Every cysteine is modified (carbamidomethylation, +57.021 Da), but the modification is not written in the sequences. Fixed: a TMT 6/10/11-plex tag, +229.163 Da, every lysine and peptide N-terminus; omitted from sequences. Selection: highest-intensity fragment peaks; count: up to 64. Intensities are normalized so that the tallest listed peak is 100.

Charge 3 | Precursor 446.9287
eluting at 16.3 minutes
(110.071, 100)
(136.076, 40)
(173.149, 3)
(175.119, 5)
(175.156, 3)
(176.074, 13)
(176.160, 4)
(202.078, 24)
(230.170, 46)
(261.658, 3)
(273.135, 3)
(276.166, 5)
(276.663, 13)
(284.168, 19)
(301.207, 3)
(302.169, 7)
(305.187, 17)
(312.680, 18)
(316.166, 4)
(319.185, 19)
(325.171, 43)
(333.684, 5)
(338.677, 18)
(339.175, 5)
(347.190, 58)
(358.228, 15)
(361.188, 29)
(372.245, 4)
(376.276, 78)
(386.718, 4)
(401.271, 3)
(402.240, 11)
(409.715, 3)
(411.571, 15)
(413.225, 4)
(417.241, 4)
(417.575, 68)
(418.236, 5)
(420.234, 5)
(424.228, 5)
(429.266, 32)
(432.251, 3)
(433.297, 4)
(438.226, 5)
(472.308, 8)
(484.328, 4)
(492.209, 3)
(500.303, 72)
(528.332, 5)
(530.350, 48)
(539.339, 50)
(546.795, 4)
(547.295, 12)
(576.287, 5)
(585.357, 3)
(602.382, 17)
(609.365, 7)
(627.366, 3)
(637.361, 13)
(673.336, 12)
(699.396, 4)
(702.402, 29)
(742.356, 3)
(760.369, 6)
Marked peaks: 376.276 = y1 +K | 539.339 = y2 +Y | 702.402 = y3 +Y | 420.234 = y4^2 +H | 358.228 = b1 +Q | 429.266 = b2 +A | 500.303 = b3 +A | 637.361 = b4 +H | 319.185 = b4^2 | 261.658 = y2-NH3^2 | 401.271 = a2 | 472.308 = a3 | 609.365 = a4 | 110.071 = Imm-H | 136.076 = Imm-Y | 230.170 = intact tag
First choice: QAAHYYK (confidence 0.90)
Modified residues: only the fixed ones; Elemental formula: C57[13C]8H97N13[15N]2O15; Mass error: +10.8 ppm; Share of listed intensity explained: 48%; Bonds covered: 6 of 6; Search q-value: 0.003; Neutral mass: 1337.764 Da; Stretches of unproven order: none

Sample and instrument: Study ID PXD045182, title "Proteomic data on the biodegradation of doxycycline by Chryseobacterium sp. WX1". Sample: Chryseobacterium sp. P567. Sample details: strain: WX1; material: cells; time: 24 h; medium: doxycycline degradation medium. Cleaved with trypsin. MS/MS on Orbitrap Exploris 480, fragmentation by HCD.